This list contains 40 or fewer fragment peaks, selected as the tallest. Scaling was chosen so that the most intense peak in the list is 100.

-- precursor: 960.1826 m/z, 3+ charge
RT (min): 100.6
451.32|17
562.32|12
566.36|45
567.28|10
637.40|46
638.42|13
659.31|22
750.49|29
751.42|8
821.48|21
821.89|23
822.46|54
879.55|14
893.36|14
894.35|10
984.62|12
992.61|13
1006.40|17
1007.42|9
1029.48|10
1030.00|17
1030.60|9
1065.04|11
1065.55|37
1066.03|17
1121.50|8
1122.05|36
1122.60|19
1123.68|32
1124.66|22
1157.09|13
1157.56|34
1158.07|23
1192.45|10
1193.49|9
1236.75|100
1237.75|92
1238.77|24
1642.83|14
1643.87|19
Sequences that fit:
1. [+304.2071]-QLLYGLMLPSGC[+57.0215]DAAYALADK[+304.2071] (prob. 99%)
PTMs: a TMTpro tag on the N-terminus, carbamidomethylation on C12 and a TMTpro tag on K21 | Elemental formula: C117[13C]14H210N26[15N]4O37S2 | Calculated mass: 2877.5266 Da | Error: -0.2 ppm | Matched intensity: 71% | Cleavages seen: 11 of 20 | Measured neutral mass: 2877.526 Da
Fragment matches: 451.32 -> y1, 562.32 -> b7^2+, 566.36 -> y2, 567.28 -> y2 isotope, 637.40 -> y3, 638.42 -> y3 isotope, 659.31 -> b3, 750.49 -> y4, 751.42 -> y4 isotope, 821.48 -> y5, 821.89 -> y13^2+, 879.55 -> b5, 984.62 -> y6, 992.61 -> b6, 1030.00 -> b16^2+, 1065.04 -> b17^2+, 1122.05 -> b18^2+, 1123.68 -> b7, 1124.66 -> b7 isotope, 1157.56 -> b19^2+, 1158.07 -> y19-H2O^2+, 1236.75 -> b8, 1237.75 -> b8 isotope, 1642.83 -> y13

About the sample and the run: The biological source of the sample is Streptomyces formicae. Sample details: material: whole-cell biomass; medium: SFM agar; time: 5 days growth. The sample was digested using trypsin. Setup: Orbitrap Eclipse, CID. Fragment tolerance: 0.5 m/z.